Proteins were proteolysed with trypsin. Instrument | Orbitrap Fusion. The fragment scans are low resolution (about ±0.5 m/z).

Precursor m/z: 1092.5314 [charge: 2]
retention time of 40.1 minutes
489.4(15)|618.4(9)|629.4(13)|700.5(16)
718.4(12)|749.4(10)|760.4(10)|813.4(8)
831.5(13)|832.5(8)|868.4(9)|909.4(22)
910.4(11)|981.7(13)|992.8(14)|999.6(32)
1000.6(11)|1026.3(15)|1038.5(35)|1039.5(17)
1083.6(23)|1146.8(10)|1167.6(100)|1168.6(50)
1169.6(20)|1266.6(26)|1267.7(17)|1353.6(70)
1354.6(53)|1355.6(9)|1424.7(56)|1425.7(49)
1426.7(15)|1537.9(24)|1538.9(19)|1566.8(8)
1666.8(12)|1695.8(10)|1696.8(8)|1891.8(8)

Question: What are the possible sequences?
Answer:
- ISLGFEIASVEEC[Carbamidomethyl]METLQK: high, 99%

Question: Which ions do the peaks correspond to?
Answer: 1167.6 = y9, 1353.6 = y11, 1424.7 = y12, 1354.6 = y11 isotope, 1168.6 = y9 isotope, 1425.7 = y12 isotope, 1038.5 = y8, 999.6 = b10-H2O, 1266.6 = y10, 1537.9 = y13, 1083.6 = prec-H2O++, 909.4 = y7, 1538.9 = y13 isotope, 1267.7 = y10 isotope, 1039.5 = y8 isotope, 489.4 = y4, 992.8 = y17++, 831.5 = b8, 629.4 = b6-H2O, 1666.8 = y14, 1000.6 = b10-H2O isotope, 910.4 = y7 isotope, 1695.8 = b15, 760.4 = b7, 749.4 = y6, 618.4 = y5, 813.4 = b8-H2O, 1891.8 = b17-H2O, 832.5 = b8 isotope, 1566.8 = b14, 1696.8 = b15 isotope

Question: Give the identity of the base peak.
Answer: The peak at m/z 1167.6 is assigned to y9, which represents the last 9 residues (EECMETLQK), charge 1+.

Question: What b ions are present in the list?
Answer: b7, b8, b14 and b15.

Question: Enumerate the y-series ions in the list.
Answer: y4, y5, y6, y7, y8, y9, y10, y11, y12, y13, y14 and y17.

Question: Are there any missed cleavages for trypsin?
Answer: Zero.